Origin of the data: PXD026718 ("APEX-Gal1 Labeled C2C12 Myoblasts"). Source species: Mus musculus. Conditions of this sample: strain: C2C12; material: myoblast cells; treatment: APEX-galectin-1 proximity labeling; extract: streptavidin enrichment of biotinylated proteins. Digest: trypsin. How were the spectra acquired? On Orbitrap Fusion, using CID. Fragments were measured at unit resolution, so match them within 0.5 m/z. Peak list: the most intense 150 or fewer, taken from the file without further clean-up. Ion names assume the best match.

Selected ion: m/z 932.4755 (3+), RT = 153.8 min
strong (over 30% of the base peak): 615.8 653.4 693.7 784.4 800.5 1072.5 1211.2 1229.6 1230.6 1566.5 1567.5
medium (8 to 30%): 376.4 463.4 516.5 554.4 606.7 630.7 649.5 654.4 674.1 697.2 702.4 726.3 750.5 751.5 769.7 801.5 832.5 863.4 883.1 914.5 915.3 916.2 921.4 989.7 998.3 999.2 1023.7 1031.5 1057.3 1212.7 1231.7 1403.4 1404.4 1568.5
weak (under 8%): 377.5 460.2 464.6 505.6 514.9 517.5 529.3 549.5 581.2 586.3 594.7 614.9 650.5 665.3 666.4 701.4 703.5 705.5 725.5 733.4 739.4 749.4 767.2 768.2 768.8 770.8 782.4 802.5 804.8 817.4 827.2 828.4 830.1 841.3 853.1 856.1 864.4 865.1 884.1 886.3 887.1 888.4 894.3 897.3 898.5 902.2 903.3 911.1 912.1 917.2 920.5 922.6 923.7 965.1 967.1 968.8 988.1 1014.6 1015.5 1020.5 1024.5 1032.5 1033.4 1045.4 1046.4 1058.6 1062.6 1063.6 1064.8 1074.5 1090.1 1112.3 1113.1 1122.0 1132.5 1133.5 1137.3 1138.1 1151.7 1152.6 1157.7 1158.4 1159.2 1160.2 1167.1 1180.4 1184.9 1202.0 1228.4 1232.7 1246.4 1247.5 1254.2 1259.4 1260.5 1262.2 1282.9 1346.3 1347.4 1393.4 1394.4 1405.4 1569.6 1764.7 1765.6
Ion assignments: y1 (376.4) | y1 isotope (377.5) | y2 (463.4) | y2 isotope (464.6) | y7++ (516.5) | b7 (554.4) | y9++ (615.8) | b13++ (630.7) | y3 (649.5) | y3 isotope (650.5) | b8 (653.4) | b8 isotope (654.4) | b14++ (674.1) | b15-H2O++ (693.7) | y10++ (697.2) | b15++ (702.4) | y4 (750.5) | y4 isotope (751.5) | b9 (800.5) | b9 isotope (801.5) | b17++ (832.5) | y5 (863.4) | y5 isotope (864.4) | b18++ (883.1) | y16-H2O++ (989.7) | y16++ (998.3) | b21++ (1023.7) | y7 (1031.5) | y7 isotope (1032.5) | b11 (1057.3) | y17++ (1072.5) | y9-NH3 (1212.7) | y9 (1229.6) | y9 isotope (1230.6) | b16 (1566.5) | b16 isotope (1567.5)
Interpretation: VPAGSAAVFPC[+57.0215]MASGYPTPAITWSK[+229.1629]
Assignment confidence: confident, 99%
Other candidates: -
Calculated mass: 2794.4025 Da
From protein: Basement membrane-specific heparan sulfate proteoglycan core protein (Hspg2, Q05793)
Taxon: Mus musculus
Neutral mass: 2794.405 Da